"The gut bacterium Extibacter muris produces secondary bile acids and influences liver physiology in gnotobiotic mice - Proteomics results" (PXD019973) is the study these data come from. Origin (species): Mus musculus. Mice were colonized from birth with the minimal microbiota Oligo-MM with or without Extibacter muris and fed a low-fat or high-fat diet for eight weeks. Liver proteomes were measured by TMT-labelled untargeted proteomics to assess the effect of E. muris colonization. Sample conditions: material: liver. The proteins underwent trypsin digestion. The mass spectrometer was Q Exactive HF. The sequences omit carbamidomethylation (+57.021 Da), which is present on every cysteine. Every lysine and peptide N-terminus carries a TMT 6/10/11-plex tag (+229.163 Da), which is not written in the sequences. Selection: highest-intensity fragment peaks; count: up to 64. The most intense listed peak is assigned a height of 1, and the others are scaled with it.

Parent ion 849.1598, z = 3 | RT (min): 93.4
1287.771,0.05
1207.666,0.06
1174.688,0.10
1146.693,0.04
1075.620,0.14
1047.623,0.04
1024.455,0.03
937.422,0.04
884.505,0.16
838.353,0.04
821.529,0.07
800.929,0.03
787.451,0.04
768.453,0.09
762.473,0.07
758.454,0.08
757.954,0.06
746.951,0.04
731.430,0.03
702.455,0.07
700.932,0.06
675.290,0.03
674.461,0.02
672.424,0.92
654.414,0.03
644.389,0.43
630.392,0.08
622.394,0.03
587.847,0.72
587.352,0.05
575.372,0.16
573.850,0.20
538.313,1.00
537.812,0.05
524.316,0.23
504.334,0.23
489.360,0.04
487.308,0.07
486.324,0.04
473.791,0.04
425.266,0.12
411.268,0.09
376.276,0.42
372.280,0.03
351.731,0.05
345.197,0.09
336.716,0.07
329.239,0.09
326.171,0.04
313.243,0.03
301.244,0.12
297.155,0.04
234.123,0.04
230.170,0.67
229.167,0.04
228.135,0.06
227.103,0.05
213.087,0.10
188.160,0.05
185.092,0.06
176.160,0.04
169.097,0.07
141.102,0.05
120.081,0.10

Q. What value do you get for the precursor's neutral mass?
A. 2544.458 Da, where the mass equals 3 times (m/z − 1.00728).

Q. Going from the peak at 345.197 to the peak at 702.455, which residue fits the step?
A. Peak-to-peak difference 357.258; matches lysine (K) with a TMT 6/10/11-plex tag, residue mass 357.258.

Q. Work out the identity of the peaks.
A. 120.081: imm F | 141.102: int(PA-CO) | 169.097: int(PA) | 185.092: int(PD-CO) | 213.087: int(PD) | 227.103: int(PE) | 228.135: int(IN) | 230.170: cleaved tag | 297.155: int(PAQ) | 326.171: int(PEV) | 336.716: y4++ | 345.197: b1 | 351.731: b2++ | 376.276: y1 | 425.266: b3++ | 473.791: b4++ | 486.324: y2-H2O | 487.308: y2-NH3 | 504.334: y2 | 538.313: b5++ | 575.372: y3 | 587.847: b6++ | 644.389: b7++ | 654.414: y4-H2O | 672.424: y4 | 674.461: a2 | 700.932: b8++ | 702.455: b2 | 731.430: int(KFPE) | 757.954: b9++ | 758.454: b9++ isotope | 787.451: y5 | 821.529: a3 | 884.505: y6 | 1047.623: a5 | 1075.620: b5 | 1146.693: a6 | 1174.688: b6 | 1287.771: b7

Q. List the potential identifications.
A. DKFPEVIINFPDPAQK - 0.99

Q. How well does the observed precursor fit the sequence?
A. The error is +0.6 ppm relative to the theoretical m/z of 849.1593.